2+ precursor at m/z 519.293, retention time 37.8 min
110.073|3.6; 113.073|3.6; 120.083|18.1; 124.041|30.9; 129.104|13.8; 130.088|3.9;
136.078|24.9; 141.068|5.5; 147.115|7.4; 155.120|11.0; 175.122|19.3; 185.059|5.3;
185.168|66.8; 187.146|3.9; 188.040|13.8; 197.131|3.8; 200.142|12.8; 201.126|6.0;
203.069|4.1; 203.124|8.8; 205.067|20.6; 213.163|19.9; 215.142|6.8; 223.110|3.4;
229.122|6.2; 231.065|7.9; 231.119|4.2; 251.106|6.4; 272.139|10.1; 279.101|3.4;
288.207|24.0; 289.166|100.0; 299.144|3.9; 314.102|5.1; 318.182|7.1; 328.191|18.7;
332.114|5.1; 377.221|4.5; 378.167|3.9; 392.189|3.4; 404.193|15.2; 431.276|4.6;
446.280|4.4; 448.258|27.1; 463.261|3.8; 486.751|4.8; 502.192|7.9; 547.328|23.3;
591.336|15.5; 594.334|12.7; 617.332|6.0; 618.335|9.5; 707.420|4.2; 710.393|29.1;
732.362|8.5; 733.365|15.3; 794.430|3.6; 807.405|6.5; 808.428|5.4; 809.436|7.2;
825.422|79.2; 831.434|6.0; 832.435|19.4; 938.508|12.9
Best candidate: VLDYVATTR, almost certain, 99%
PTMs: none
Explained intensity: 39%
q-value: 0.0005
Neutral mass: 1036.571 Da
Ion assignments: y1 175.122; y3 377.221; y4 448.258; y5 547.328; y6 710.393; y7 825.422; y8 938.508; b2 213.163; b3 328.191; y7-H2O 807.405; a2 185.168; int(LDY) 392.189; Imm-Y 136.078

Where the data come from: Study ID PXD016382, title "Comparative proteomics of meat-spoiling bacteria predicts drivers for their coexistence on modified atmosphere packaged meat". Sample conditions: material: bacterial cells; medium: meat simulation medium; time: exponential growth phase. enzyme=trypsin. Spectra were acquired by HCD fragmentation; the instrument was Q Exactive HF-X.